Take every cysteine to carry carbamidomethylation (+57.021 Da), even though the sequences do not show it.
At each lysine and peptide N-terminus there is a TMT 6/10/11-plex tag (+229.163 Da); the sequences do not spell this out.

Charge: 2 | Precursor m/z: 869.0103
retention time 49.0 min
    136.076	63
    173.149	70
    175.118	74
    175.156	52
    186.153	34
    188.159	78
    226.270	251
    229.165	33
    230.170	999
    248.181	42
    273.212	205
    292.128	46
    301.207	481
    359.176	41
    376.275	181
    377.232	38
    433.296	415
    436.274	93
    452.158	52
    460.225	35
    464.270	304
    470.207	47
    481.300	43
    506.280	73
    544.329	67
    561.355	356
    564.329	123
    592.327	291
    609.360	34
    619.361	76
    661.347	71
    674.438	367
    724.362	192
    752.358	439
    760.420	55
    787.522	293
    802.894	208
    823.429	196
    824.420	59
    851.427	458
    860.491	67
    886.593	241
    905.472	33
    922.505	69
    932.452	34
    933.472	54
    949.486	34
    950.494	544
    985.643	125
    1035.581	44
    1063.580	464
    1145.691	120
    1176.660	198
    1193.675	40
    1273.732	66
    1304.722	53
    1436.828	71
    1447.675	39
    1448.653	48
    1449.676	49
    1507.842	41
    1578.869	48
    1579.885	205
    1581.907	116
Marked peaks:
ion	m/z
y1 +K	376.275
y2 +G	433.296
y3 +Q	561.355
y4 +L	674.438
y5 +L	787.522
y6 +V	886.593
y8 +CV	1145.691
b1 +A	301.207
b2 +Y	464.270
b3 +Q	592.327
b4 +C	752.358
b5 +V	851.427
b6 +V	950.494
b7 +L	1063.580
b8 +L	1176.660
b9 +Q	1304.722
y3-NH3	544.329
b6-NH3	933.472
a1	273.212
a2	436.274
a3	564.329
a4	724.362
a5	823.429
a6	922.505
a7	1035.581
parent-NH3^2+	860.491
internal YQ	292.128
internal CVV	359.176
internal YQC	452.158
immonium Y	136.076
tag ion	230.170
Shortlist:
#1 AYQCVVLLQGK (prob. 99%)
Mods: only the fixed ones
Formula: C73[13C]8H135N17[15N]2O20S
Precursor mass error: -0.0 ppm
Share of listed intensity explained: 76%
Bond coverage: 10 of 10
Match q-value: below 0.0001
Protein match: Arginine--tRNA ligase, cytoplasmic (RARS1, P54136)
Location: 290-300
Measured neutral mass: 1736.006 Da

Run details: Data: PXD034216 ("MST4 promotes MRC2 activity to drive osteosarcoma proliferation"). Source organism: Homo sapiens. Digestion protease: trypsin. Data were collected with HCD fragmentation on Orbitrap Fusion.